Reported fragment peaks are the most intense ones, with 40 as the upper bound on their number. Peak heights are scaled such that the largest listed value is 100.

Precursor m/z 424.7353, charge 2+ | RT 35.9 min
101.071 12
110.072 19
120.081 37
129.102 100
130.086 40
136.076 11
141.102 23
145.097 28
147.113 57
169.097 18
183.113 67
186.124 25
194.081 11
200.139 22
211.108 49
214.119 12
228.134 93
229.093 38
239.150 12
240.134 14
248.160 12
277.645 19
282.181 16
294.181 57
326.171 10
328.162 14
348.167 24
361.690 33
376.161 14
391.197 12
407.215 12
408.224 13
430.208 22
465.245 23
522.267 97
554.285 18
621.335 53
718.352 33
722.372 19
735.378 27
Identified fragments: 120.08 = imm F; 129.10 = y1-H2O+; 130.09 = y1-NH3+; 147.11 = y1+; 186.12 = int(NV-CO); 200.14 = a2+; 211.11 = b2-NH3+; 214.12 = int(NV); 228.13 = b2+; 229.09 = int(GGN); 294.18 = y2+; 328.16 = int(NVGG); 376.16 = int(GGNF); 391.20 = y3-NH3+; 408.22 = y3+; 465.25 = y4+; 522.27 = y5+; 621.34 = y6+; 718.35 = y7-NH3+; 735.38 = y7+
Sequence: LNVGGNFK [firm]
Mods: none
Elemental formula: C38H61N11O11
Calculated monoisotopic mass: 847.4552 Da
Precursor error: +1.0 ppm
Backbone bonds with an ion: 7 of 7
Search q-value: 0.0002
Source protein: Apolipoprotein B-100 (Apob, E9Q414)
Protein positions: 1821-1828
Taxon: Mus musculus
Neutral mass: 847.456 Da
Order not fixed by the main ion series: none

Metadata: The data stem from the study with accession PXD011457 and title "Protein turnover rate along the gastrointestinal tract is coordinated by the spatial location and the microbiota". The specimen is from Mus musculus. Conditions of this sample: fraction: SAX fraction pH 11. Protein cleavage by trypsin. Fragmentation type: HCD.